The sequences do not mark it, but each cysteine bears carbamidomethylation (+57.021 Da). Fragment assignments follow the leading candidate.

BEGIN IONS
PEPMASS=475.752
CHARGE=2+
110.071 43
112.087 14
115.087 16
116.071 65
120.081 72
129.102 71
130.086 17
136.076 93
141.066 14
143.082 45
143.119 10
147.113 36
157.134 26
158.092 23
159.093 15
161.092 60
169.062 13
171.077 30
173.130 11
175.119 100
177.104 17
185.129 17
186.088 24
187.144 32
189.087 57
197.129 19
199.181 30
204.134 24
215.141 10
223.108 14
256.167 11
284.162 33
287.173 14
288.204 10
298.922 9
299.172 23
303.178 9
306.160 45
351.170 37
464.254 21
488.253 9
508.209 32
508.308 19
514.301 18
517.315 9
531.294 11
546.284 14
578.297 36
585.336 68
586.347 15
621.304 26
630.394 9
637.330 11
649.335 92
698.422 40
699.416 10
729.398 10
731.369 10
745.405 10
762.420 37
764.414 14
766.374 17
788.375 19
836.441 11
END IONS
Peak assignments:
147.113	y1 +K
204.134	y2 +G
351.170	y3 +M(ox)
464.254	y4 +L
578.297	y5 +N
649.335	y6 +A
762.420	y7 +I
189.087	b2 +ST
129.102	y1-H2O
130.086	y1-NH3
287.173	y3-CH4SO
514.301	y5-CH4SO
585.336	y6-CH4SO
698.422	y7-CH4SO
171.077	b2-H2O
284.162	b3-H2O
161.092	a2
299.172	int. IAN
Leading candidate: STIANLM(ox)GK
Probability correct: 0.99
Modified residues: oxidation on M7 | Formula: C39H71N11O14S | Monoisotopic mass: 949.4903 Da | Backbone bonds with an ion: 7 of 8 | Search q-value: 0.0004 | Protein match: Dystonin (DST, Q03001) | Location: 862-870 | Species: Homo sapiens | Observed mass: 949.489 Da | Order not shown by the fragments: S1-T2

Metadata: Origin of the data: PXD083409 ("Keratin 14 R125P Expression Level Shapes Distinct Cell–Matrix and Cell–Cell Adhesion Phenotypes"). The sample was taken from Homo sapiens. Sample conditions: material: integrin adhesion complexes from keratinocytes; time: 72 h culture; extract: DTBP-crosslinked integrin adhesion complex isolation, in-gel trypsin digestion. Peptides were produced with trypsin as the protease. Which instrument? Q Exactive HF.